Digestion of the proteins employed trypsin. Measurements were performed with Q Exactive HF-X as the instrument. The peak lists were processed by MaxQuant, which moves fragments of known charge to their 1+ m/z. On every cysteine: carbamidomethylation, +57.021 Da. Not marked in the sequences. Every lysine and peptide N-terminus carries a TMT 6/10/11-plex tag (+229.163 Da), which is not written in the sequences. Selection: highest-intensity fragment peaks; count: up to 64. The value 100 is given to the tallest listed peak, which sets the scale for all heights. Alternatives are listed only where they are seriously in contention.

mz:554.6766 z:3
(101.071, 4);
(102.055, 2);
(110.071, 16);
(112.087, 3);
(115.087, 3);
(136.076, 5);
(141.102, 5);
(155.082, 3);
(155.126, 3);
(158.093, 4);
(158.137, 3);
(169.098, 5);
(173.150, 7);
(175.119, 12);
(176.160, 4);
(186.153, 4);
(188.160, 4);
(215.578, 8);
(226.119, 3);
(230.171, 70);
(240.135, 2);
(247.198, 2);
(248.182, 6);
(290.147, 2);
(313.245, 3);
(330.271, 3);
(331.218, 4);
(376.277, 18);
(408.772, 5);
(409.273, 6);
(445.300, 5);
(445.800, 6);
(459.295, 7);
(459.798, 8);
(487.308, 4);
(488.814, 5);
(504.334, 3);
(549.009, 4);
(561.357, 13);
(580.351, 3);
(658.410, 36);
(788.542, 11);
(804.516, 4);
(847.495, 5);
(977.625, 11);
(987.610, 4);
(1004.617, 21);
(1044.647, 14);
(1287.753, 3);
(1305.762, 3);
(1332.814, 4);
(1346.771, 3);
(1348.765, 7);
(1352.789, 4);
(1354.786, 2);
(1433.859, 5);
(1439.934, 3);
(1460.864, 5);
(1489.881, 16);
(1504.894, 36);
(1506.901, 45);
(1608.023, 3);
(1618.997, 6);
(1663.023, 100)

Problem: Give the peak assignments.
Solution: 376.28 [y1], 504.33 [y2], 561.36 [y3], 658.41 [y4], 331.22 [b1], 408.77 [b4^2], 459.30 [b5^2], 1004.62 [b6], 487.31 [y2-NH3], 101.07 [Q immonium], 230.17 [tag ion]

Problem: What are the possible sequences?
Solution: {"TKGATSPGQK": "99%"}